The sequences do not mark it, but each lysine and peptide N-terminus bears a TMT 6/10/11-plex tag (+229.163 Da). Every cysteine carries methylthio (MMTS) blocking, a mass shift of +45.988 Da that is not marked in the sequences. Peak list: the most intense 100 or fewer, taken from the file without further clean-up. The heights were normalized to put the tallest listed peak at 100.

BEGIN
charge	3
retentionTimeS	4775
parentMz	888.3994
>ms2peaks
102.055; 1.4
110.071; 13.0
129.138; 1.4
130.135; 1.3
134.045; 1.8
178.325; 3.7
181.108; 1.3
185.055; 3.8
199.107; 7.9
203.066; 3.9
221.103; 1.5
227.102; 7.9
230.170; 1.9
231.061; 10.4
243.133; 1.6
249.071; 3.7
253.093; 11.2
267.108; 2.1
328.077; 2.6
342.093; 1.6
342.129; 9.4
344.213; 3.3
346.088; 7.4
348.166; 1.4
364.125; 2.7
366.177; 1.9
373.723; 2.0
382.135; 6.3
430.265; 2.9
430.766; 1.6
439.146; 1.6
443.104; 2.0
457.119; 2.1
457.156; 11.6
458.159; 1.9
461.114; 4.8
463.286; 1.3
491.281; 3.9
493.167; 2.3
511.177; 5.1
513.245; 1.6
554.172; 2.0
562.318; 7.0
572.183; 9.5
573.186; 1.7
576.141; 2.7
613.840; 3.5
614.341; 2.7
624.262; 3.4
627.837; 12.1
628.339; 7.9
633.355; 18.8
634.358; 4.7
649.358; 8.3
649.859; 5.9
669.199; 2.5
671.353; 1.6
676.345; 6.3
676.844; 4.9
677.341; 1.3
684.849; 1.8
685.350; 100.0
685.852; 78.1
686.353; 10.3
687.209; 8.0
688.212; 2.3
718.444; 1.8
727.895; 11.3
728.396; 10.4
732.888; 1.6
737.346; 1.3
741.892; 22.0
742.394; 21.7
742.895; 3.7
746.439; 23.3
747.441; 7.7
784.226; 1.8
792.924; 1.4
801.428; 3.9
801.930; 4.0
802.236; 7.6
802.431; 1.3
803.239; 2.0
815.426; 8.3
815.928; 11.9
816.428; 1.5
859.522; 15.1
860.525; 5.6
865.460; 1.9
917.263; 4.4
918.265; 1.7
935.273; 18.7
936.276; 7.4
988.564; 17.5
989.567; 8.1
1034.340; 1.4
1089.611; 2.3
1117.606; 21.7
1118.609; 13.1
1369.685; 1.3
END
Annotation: y1 134.045, y2 249.071, y8 935.273, y9 1034.340, b1 344.213, b2 491.281, b3 562.318, b4 633.355, b5 746.439, b6 859.522, b7 988.564, b8 1117.606, b9^2 627.837, b10 1369.685, b10^2 685.350, b11^2 741.892, b12^2 815.426, y2-H2O 231.061, y3-H2O 346.088, y4-H2O 461.114, y5-H2O 576.141, y8-H2O 917.263, b10-H2O^2 676.345, b11-H2O^2 732.888, a2 463.286, a5 718.444, a8 1089.611, PE-CO internal 199.107, PE internal 227.102, LE internal 243.133, HD internal 253.093, EH internal 267.108, PED internal 342.129, EHD-H2O internal 364.125, HDI internal 366.177, EHD internal 382.135, PEDD internal 457.156, EEHD internal 511.177, HDIF internal 513.245, PEDDD internal 572.183, PEDDDD internal 687.209, Imm-E 102.055, Imm-H 110.071, tag ion 230.170, reporter ion 129.138, reporter ion 130.135, PEDD internal 13C 458.159, PEDDD internal 13C 573.186, b9^2 13C 628.339, b4 13C 634.358, b10-H2O^2 13C 676.844, b10-H2O^2 13C2 677.341, b10^2 13C 685.852, b10^2 13C2 686.353, PEDDDD internal 13C 688.212, b11^2 13C 742.394, b11^2 13C2 742.895, b5 13C 747.441, b12^2 13C 815.928, b12^2 13C2 816.428, b6 13C 860.525, y8-H2O 13C 918.265, y8 13C 936.276, b7 13C 989.567, b8 13C 1118.609
Proposed sequence: NFAALLEEHDIFVPEDDDDDD (prob. 0.99)
Elemental formula: C113[13C]4H168N25[15N]O45
Theoretical neutral mass: 2662.1761 Da
Precursor error: +0.1 ppm
Matched intensity: 85%
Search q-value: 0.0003
Taxon: Mus musculus
Residues the ladder does not order: P14-D19

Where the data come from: Species: Mus musculus. Experimental condition: strain: C57BL/6J; material: quadriceps muscle; extract: TiO2 phosphopeptide enrichment (acetyl-lysine flow-through); sex: female; mixed groups: young, aged, aged + Corylin, pooled reference. The sample was digested using trypsin. Instrument used: Orbitrap Fusion Lumos.